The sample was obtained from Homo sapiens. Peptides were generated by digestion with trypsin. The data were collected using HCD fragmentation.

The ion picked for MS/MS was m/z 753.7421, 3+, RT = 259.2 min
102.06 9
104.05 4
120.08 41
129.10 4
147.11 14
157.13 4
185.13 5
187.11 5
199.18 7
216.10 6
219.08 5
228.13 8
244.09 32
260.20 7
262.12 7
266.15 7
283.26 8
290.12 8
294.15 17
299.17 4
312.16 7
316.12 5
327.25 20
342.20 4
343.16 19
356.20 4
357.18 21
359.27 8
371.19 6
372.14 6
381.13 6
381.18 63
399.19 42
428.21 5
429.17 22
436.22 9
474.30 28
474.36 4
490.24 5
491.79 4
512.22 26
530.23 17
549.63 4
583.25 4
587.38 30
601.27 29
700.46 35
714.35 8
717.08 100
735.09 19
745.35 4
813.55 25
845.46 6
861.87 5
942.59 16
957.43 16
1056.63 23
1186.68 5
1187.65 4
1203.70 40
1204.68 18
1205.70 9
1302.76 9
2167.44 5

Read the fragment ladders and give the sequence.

Charge 3+ and m/z 753.7421 put the neutral mass of the precursor at 2258.204 Da.

The y series goes from the C-terminus, and its starting value is water plus a proton (19.018):
y1 147.11: +128.09 = K
y2 260.20: +113.09 = L/I
y3 359.27: +99.07 = V
y4 474.30: +115.03 = D
y5 587.38: +113.08 = L/I
y6 700.46: +113.08 = L/I
y7 813.55: +113.09 = L/I
y8 942.59: +129.04 = E
y9 1056.63: +114.04 = N
y10 1203.70: +147.07 = F
y11 1302.76: +99.06 = V
Remainder from the last y ion to MH+: 956.45 = unidentified residues

The b ladder begins at 1.007 (a proton) and is read from the N-terminus:
b ion 312.16: +311.15 = unidentified residues
b ion 399.19: +87.03 = S
b ion 530.23: +131.04 = M
b ion 601.27: +71.04 = A
b ion 714.35: +113.08 = L/I
b ion 957.43: +243.08 = a gap that may be D + Q, or E + N (this step gives no order)

From these steps alone: [311.15 Da]SMAL[243.08 Da]VFNELLLDVLK. I and L are not distinguished.

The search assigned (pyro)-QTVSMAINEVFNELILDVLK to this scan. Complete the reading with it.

311.15 = (pyro)-QTV (calculated 311.148)
243.08 = NE (calculated 243.086)
Its calculated mass is 2258.187 Da, and the precursor gives 2258.204.

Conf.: 99%
Fragment assignments: 381.18: b4-H2O, 399.19: b4, 120.08: imm. F, 1203.70: y10, 700.46: y6, 244.09: int(NE), 587.38: y5, 601.27: b6, 474.30: y4, 512.22: b5-H2O, 813.55: y7, 1056.63: y9, 357.18: int(INE), 343.16: int(NEV), 294.15: b3-H2O, 530.23: b5, 957.43: b9, 942.59: y8, 147.11: y1, 102.06: imm. E, 1302.76: y11, 228.13: int(IN), 359.27: y3, 290.12: int(SMA), 714.35: b7, 260.20: y2, 312.16: b3, 262.12: int(FN), 371.19: a4, 216.10: int(NE-CO), 187.11: int(VS), 185.13: int(AI), 1186.68: y10-NH3, 219.08: int(SM), 129.10: y1-H2O, 299.17: int(AIN), 342.20: int(ILD), 104.05: imm. M, 583.25: b6-H2O, 157.13: int(AI-CO)